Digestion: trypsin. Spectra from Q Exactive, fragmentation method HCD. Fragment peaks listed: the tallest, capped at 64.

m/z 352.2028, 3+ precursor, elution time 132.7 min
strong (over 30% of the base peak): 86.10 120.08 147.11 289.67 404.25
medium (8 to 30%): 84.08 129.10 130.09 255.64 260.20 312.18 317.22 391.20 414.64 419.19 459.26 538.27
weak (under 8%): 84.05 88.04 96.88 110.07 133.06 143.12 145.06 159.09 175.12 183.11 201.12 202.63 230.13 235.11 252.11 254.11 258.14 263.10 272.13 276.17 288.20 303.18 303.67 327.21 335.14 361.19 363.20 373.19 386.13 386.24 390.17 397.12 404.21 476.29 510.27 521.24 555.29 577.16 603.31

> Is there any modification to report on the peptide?
Negative.

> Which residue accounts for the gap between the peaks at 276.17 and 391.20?
Measured gap 115.03 versus residue mass 115.03: a match to aspartate (D).

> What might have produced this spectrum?
FKDFISGLK
Confidence: high, 99%
Next best: nothing close

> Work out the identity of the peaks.
84.08 K-NH3 immonium; 86.10 L/I immonium; 88.04 D immonium; 120.08 F immonium; 129.10 y1-H2O; 130.09 y1-NH3; 145.06 internal SG; 147.11 y1; 183.11 internal IS-H2O; 201.12 internal IS; 202.63 y4++; 235.11 internal DF-CO; 258.14 internal ISG; 260.20 y2; 263.10 internal DF; 276.17 b2; 317.22 y3; 363.20 a3; 373.19 b3-H2O; 386.24 y4-H2O; 391.20 b3; 404.25 y4; 510.27 a4; 521.24 b4-NH3; 538.27 b4

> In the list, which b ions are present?
b2, b3 and b4.

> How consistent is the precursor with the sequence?
A theoretical m/z of 352.2026 puts the error at +0.7 ppm.

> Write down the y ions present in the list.
y1, y2, y3 and y4.

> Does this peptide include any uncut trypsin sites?
Number missed: 1, directly after K2.